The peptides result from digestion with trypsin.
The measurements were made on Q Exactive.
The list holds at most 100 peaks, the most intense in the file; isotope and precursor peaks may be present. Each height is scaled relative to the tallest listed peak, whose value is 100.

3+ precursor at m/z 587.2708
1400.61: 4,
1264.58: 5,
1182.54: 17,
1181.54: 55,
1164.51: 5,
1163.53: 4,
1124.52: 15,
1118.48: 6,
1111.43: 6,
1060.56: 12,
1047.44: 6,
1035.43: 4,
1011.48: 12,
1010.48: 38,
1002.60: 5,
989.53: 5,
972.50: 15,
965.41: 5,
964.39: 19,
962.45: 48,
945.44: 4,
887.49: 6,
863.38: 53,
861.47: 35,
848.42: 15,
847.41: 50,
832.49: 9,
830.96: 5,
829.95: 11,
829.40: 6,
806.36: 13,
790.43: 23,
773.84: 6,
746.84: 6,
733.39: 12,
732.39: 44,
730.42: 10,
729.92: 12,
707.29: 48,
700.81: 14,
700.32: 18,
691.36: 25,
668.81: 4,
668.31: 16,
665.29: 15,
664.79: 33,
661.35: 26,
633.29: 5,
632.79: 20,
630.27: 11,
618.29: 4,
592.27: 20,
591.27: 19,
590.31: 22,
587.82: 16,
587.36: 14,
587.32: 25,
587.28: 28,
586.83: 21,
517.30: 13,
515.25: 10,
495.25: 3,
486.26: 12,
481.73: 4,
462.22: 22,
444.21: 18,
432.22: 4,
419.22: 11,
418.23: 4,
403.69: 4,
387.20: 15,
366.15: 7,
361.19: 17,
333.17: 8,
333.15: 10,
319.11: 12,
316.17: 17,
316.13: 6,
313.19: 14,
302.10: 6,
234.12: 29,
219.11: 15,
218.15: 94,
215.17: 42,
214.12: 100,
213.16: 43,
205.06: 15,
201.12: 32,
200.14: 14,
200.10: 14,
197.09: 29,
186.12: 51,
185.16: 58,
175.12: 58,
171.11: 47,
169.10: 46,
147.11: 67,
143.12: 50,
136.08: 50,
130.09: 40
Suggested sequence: VNFAM[+15.9949]GNYDAAKEDAK - near certain, 99%
Theoretical neutral mass: 1758.7883 Da; Precursor error: +1.3 ppm; Matched intensity: 49%; Backbone bonds with an ion: 14 of 15; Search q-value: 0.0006; Neutral mass: 1758.791 Da; Residues the ladder does not order: V1-N2
Identified fragments: 130.09 -> y1-NH3 | 136.08 -> imm(Y) | 147.11 -> y1 | 186.12 -> a2 | 197.09 -> b2-NH3 | 200.14 -> y2-H2O | 201.12 -> y2-NH3 | 205.06 -> int M[+15.9949]G | 214.12 -> b2 | 218.15 -> y2 | 219.11 -> int FA | 319.11 -> int M[+15.9949]GN | 333.15 -> int NFA | 333.17 -> y3 | 361.19 -> b3 | 366.15 -> int FAM[+15.9949] | 432.22 -> b4 | 444.21 -> y4-H2O | 462.22 -> y4 | 590.31 -> y5 | 591.27 -> y11 2+ | 632.79 -> y12-CH4SO 2+ | 633.29 -> y12-CH4SO 2+ iso1 | 661.35 -> y6 | 664.79 -> y12 2+ | 665.29 -> y12 2+ iso1 | 732.39 -> y7 | 733.39 -> y7 iso1 | 773.84 -> y14 2+ | 829.40 -> y8-H2O | 847.41 -> y8 | 848.42 -> y8 iso1 | 1010.48 -> y9 | 1011.48 -> y9 iso1 | 1124.52 -> y10 | 1163.53 -> y11-H2O | 1164.51 -> y11-NH3 | 1181.54 -> y11 | 1182.54 -> y11 iso1 | 1264.58 -> y12-CH4SO